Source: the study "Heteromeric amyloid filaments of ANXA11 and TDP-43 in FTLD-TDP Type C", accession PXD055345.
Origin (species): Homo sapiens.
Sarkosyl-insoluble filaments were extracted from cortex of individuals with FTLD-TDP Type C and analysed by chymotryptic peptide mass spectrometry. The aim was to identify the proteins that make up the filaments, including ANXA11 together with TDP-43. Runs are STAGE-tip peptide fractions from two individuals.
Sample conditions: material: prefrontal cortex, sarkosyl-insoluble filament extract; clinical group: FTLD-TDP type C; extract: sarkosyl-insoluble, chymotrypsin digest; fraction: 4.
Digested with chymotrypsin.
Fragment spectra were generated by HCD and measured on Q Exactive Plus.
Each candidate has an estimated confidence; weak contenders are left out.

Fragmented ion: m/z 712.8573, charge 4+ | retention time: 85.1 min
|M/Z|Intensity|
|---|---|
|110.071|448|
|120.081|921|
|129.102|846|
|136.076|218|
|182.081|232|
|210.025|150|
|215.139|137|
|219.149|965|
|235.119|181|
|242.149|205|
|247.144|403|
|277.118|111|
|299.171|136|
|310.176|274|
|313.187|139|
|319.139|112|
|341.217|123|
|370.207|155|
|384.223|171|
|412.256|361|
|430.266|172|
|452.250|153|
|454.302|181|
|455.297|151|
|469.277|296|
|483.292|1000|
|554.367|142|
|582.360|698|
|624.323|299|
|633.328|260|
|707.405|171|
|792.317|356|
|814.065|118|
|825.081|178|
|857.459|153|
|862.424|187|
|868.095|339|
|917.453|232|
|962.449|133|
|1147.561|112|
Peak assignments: 182.081: y_1 +Y, 310.176: y_2 +K, 825.081: y_21^3, 868.095: y_22^3 +E, 247.144: b_2 +VF, 814.065: b_21^3, 219.149: a_2, 341.217: int. IIN, 110.071: imm H, 120.081: imm F, 136.076: imm Y
Candidate sequences: {"VFEETVN[Deamidated]GRKLTDIINNDHENVKY": "30%", "VFEETVNGRKLTDIINN[Deamidated]DHENVKY": "5%", "VFEETVNGRKLTDIIN[Deamidated]NDHENVKY": "5%", "VFEETVNGRKLTDIINNDHEN[Deamidated]VKY": "5%"}
Precursor neutral mass: 2847.400 Da